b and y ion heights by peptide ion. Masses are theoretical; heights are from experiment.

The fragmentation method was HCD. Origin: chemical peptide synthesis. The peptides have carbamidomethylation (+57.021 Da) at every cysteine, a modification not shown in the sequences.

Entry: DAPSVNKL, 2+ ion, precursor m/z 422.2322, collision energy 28
132.102,"30" (y1)
187.071,"100" (b2)
260.197,"30" (y2)
329.200,"1000" (y6++)
374.240,"50" (y3)
473.308,"60" (y4)
560.340,"190" (y5)
657.393,"250" (y6)

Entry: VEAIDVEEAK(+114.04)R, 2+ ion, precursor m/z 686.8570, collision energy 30
175.119,"70" (y1)
229.118,"580" (b2)
300.155,"670" (b3)
413.239,"30" (b4)
417.257,"30" (y2)
480.741,"20" (y7++)
488.294,"120" (y3)
528.266,"110" (b5)
537.283,"40" (y8++)
572.801,"60" (y9++)
617.337,"190" (y4)
627.335,"20" (b6)
637.323,"20" (y10++)
746.379,"490" (y5)
845.448,"340" (y6)
956.457,"20" (b9)
960.474,"1000" (y7)
1073.559,"270" (y8)
1144.596,"370" (y9)
1273.638,"40" (y10)

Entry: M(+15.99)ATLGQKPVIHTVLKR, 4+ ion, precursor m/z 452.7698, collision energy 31
175.119,"250" (y1)
219.080,"160" (b2)
303.214,"50" (y2)
308.711,"90" (y5++)
320.127,"30" (b3)
354.898,"110" (y9+++)
377.240,"180" (y6++)
416.298,"260" (y3)
422.223,"20" (b8++)
431.904,"20" (b12+++)
433.782,"180" (y7++)
459.289,"190" (y12+++)
483.316,"90" (y8++)
490.233,"20" (b5)
496.984,"150" (y13+++)
515.366,"260" (y4)
528.299,"40" (b10++)
530.667,"130" (y14+++)
531.843,"1000" (y9++)
595.890,"130" (y10++)
616.414,"430" (y5)
618.292,"20" (b6)
647.353,"20" (b12++)
688.430,"120" (y12++)
744.972,"30" (y13++)
753.473,"240" (y6)
866.557,"100" (y7)
965.625,"30" (y8)
1062.678,"90" (y9)